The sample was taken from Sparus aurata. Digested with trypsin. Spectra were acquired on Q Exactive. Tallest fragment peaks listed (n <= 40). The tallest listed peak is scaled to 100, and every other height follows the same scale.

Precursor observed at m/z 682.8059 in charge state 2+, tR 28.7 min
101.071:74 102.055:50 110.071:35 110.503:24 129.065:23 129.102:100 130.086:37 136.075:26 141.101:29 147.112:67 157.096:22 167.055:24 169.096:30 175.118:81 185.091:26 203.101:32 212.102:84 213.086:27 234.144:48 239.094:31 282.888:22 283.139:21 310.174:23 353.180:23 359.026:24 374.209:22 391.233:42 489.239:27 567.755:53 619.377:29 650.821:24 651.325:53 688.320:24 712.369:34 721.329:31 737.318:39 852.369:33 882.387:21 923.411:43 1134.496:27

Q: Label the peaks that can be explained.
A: 102.055 = a1 | 129.102 = y1-H2O | 130.086 = y1-NH3 | 147.112 = y1 | 203.101 = a2 | 213.086 = b2-H2O | 234.144 = y2 | 283.139 = int(PNA) | 567.755 = y11++ | 721.329 = y7 | 852.369 = y8 | 923.411 = y9 | 1134.496 = y11

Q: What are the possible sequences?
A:
- ETPNAMETAADSK, confident

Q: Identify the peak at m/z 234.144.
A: Peak m/z 234.144 -> y2: the last 2 residues (SK), charge 1+.

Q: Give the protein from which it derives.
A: Ubiquitin carboxyl-terminal hydrolase (BAP1, A0A671YJM9), residues 623 to 635.

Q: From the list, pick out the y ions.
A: y1, y2, y7, y8, y9 and y11.

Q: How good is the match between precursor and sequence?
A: From the calculated m/z, 682.8036, an error of +3.4 ppm follows.